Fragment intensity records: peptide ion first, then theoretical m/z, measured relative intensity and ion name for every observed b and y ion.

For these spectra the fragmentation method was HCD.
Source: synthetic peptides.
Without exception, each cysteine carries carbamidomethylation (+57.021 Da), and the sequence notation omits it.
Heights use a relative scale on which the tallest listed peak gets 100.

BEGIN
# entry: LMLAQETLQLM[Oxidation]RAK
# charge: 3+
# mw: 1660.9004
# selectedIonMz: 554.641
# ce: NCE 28
Product m/z abundance   annotation
-----------------------------------
147.1128    2.0         y1
245.1318    19.0        b2
358.2159    3.0         b3
488.7841    1.0         y8(2+)
521.2864    2.0         y4
553.3054    4.0         y9(2+)
617.3347    13.0        y10(2+)
634.3705    2.0         y5
652.8532    36.0        y11(2+)
709.3952    100.0       y12(2+)
762.4291    3.0         y6
774.9155    24.0        y13(2+)
875.5131    1.0         y7
976.5608    2.0         y8
1105.6034   2.0         y9
END

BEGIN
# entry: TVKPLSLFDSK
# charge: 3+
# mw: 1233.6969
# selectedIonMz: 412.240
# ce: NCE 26
Product m/z abundance   annotation
-----------------------------------
147.1128    7.0         y1
201.1234    25.0        b2
234.1448    72.0        y2
248.6237    14.0        y4(2+)
270.1812    2.0         b5(2+)
305.1658    8.0         y5(2+)
313.6972    5.0         b6(2+)
329.2183    2.0         b3
348.6818    2.0         y6(2+)
349.1718    28.0        y3
370.2393    1.0         b7(2+)
426.2711    19.0        b4
453.7502    8.0         y8(2+)
496.2402    100.0       y4
517.7977    49.0        y9(2+)
539.3552    15.0        b5
567.3319    5.0         y10(2+)
609.3243    27.0        y5
626.3872    36.0        b6
696.3563    25.0        y6
739.4713    9.0         b7
809.4404    3.0         y7
906.4931    19.0        y8
END

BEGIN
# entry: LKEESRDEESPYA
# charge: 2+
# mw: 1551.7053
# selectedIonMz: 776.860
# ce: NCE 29
Product m/z abundance   annotation
-----------------------------------
242.1863    9.0         b2
253.1183    6.0         y2
350.1711    81.0        y3
437.2031    20.0        y4
602.2780    22.0        b10(2+)
650.8044    58.0        b11(2+)
720.3179    19.0        y12(2+)
732.3361    73.0        b12(2+)
858.4316    18.0        b7
1053.4484   9.0         y9
1116.5167   34.0        b9
1182.4910   7.0         y10
1203.5488   100.0       b10
1311.5336   55.0        y11
END

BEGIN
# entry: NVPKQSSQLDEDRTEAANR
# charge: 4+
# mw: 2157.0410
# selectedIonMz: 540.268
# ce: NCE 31
Product m/z abundance   annotation
-----------------------------------
175.1190    3.0         y1
214.1186    6.0         b2
371.1981    3.0         b7(2+)
409.2174    9.0         y7(2+)
430.5409    2.0         y11(3+)
431.2361    5.0         y4
435.2274    4.0         b8(2+)
439.2664    3.0         b4
466.7309    13.0        y8(2+)
473.2271    3.0         y12(3+)
502.2377    3.0         y13(3+)
531.2521    28.0        y9(2+)
549.2829    2.0         b10(2+)
560.2787    1.0         y5
567.3250    4.0         b5
588.7656    100.0       y10(2+)
645.3077    94.0        y11(2+)
648.9838    4.0         y17(3+)
654.3569    5.0         b6
661.3264    1.0         y6
682.0067    10.0        y18(3+)
709.3369    43.0        y12(2+)
741.3890    5.0         b7
752.8530    7.0         y13(2+)
796.3690    7.0         y14(2+)
860.3983    4.0         y15(2+)
869.4476    9.0         b8
END

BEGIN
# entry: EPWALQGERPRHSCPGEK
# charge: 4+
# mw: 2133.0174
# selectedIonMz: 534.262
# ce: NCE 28
Product m/z abundance   annotation
-----------------------------------
147.1128    3.0         y1
430.2296    1.0         y4
470.5616    7.0         y12(3+)
513.2478    25.0        y13(3+)
534.2562    31.0        y9(2+)
550.9425    62.0        y14(3+)
568.9390    4.0         b14(3+)
574.6215    100.0       y15(3+)
612.3068    2.0         y10(2+)
636.6479    87.0        y16(3+)
705.3387    1.0         y12(2+)
769.3680    2.0         y13(2+)
825.9101    2.0         y14(2+)
861.4286    2.0         y15(2+)
END

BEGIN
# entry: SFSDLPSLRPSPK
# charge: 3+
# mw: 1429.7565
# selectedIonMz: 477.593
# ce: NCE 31
Product m/z abundance   annotation
-----------------------------------
235.1077    20.0        b2
244.1656    8.0         y2
428.2504    3.0         y4
441.2638    100.0       y8(2+)
497.8058    47.0        y9(2+)
555.3193    12.0        y10(2+)
584.3515    4.0         y5
598.8353    63.0        y11(2+)
672.3695    2.0         y12(2+)
697.4355    3.0         y6
784.4676    13.0        y7
881.5203    71.0        y8
994.6044    2.0         y9
END

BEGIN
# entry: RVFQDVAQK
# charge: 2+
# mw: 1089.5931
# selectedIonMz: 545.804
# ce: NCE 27
Product m/z abundance   annotation
-----------------------------------
147.1128    55.0        y1
275.1714    27.0        y2
346.2085    27.0        y3
373.2032    16.0        b6(2+)
408.7218    14.0        b7(2+)
445.2769    65.0        y4
646.3307    97.0        b5
745.3992    68.0        b6
816.4363    98.0        b7
944.4948    100.0       b8
END

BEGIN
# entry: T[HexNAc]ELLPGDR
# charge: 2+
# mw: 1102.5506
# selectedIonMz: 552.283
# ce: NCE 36
Product m/z abundance   annotation
-----------------------------------
175.1190    67.0        y1
222.6137    3.0         y4(2+)
290.1459    2.0         y2
347.1674    3.0         y3
444.2201    100.0       y4
557.3042    27.0        y5
670.3882    70.0        y6
799.4308    4.0         y7
END

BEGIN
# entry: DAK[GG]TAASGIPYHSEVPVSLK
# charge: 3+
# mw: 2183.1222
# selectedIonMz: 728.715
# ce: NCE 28
Product m/z abundance   annotation
-----------------------------------
147.1128    10.0        y1
187.0713    4.0         b2
260.1969    8.0         y2
347.2289    12.0        y3
429.2092    87.0        b3
498.2797    22.0        y9(2+)
530.2569    14.0        b4
543.3501    26.0        y5
579.8113    5.0         y10(2+)
601.2940    11.0        b5
628.3377    88.0        y11(2+)
642.4185    6.0         y6
672.3311    8.0         b6
684.8797    4.0         y12(2+)
713.3904    9.0         y13(2+)
756.9065    30.0        y14(2+)
771.4611    6.0         y7
792.4250    41.0        y15(2+)
816.3846    6.0         b8
827.9436    57.0        y16(2+)
858.4931    25.0        y8
878.4674    100.0       y17(2+)
929.4687    13.0        b9
995.5520    14.0        y9
999.5364    7.0         y18(2+)
1158.6154   5.0         y10
1255.6681   64.0        y11
END

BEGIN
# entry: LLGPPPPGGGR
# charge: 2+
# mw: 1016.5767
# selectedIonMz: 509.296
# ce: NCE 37
Product m/z abundance   annotation
-----------------------------------
175.1190    3.0         y1
222.1217    5.0         y5(2+)
227.1754    9.0         b2
270.6481    24.0        y6(2+)
284.1969    4.0         b3
319.1745    33.0        y7(2+)
346.1833    2.0         y4
367.7008    24.0        y8(2+)
443.2361    20.0        y5
540.2889    55.0        y6
637.3416    100.0       y7
734.3944    13.0        y8
791.4158    46.0        y9
904.4999    2.0         y10
END

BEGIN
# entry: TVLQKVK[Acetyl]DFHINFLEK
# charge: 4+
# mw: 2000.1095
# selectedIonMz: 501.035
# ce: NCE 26
Product m/z abundance   annotation
-----------------------------------
147.1128    4.0         y1
201.1234    16.0        b2
450.7505    3.0         y7(2+)
451.2626    1.0         b11(3+)
520.6242    5.0         y12(3+)
524.2847    17.0        y8(2+)
563.3104    5.0         y13(3+)
581.7982    1.0         y9(2+)
601.0051    100.0       y14(3+)
634.0279    16.0        y15(3+)
650.3508    3.0         y5
666.8510    5.0         y10(2+)
716.3852    9.0         y11(2+)
763.4349    6.0         y6
780.4327    32.0        y12(2+)
844.4620    2.0         y13(2+)
900.4938    1.0         y7
END

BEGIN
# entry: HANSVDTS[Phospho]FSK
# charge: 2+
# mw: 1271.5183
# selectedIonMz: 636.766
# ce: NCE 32
Product m/z abundance   annotation
-----------------------------------
147.1128    28.0        y1
209.1033    100.0       b2
234.1448    37.0        y2
323.1462    6.0         b3
410.1783    9.0         b4
624.2736    31.0        b6
1064.4296   6.0         y9
END